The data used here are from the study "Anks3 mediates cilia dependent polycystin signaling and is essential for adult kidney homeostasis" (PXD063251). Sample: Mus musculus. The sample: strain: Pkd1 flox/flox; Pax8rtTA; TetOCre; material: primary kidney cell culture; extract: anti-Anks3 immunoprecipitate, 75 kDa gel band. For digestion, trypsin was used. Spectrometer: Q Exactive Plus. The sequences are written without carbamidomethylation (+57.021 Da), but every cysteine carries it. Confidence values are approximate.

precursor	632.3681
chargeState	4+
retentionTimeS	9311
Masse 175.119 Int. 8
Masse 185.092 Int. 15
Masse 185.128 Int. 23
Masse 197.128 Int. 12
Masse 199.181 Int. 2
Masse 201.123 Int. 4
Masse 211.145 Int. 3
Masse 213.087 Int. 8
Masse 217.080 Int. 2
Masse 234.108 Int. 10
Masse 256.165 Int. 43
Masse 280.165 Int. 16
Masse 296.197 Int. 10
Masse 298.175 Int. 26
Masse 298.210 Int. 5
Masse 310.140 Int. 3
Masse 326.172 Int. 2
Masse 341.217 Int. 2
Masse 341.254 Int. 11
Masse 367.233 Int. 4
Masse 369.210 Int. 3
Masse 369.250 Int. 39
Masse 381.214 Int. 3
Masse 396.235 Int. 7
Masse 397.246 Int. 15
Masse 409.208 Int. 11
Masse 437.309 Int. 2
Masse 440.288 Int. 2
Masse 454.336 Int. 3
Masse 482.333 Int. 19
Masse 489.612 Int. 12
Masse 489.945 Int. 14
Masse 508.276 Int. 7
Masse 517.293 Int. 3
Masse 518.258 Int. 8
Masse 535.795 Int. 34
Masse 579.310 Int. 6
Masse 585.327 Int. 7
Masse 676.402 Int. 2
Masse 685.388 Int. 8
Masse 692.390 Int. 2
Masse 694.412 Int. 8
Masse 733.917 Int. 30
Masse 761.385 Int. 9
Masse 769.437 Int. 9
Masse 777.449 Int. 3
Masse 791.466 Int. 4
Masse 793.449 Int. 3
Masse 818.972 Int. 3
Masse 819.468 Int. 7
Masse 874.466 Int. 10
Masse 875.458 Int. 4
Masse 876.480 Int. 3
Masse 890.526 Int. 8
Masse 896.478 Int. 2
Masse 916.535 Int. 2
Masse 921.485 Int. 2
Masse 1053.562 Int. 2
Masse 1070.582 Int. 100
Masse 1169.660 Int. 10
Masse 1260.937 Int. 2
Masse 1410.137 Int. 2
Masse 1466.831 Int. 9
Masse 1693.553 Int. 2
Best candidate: LAAIIPDPVVAPSIVPVLKDEVDR, probability 99%
Modified residues: none
Error: -1.4 ppm
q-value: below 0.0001
Marked peaks:
- 1070.582: y9+
- 256.165: b3+
- 369.250: b4+
- 535.795: y9++
- 733.917: y13++
- 298.175: internal PSI
- 185.128: b2+
- 482.333: b5+
- 280.165: internal PSI-H2O
- 397.246: internal PSIV
- 185.092: internal PS
- 489.945: y13+++ isotope
- 197.128: internal PV
- 489.612: y13+++
- 341.254: a4+
- 409.208: internal PDPV
- 1169.660: y10+
- 874.466: y7+
- 296.197: internal PVV
- 769.437: y14++
- 761.385: y6+
- 1466.831: y13+
- 175.119: y1+
- 890.526: b9+
- 685.388: y12++
- 694.412: b7+
- 213.087: internal PD
- 518.258: y4+
- 585.327: y10++
- 508.276: internal PDPVV
- 579.310: internal PDPVVA
- 298.210: internal AII
- 201.123: internal SI
- 791.466: b8+
- 367.233: internal PVVA
- 818.972: y15++
- 369.210: internal APSI
- 454.336: a5+
- 211.145: internal IP
- 310.140: internal PDP
- 676.402: b7-H2O+
- 1053.562: y9-NH3+
- 326.172: internal IPD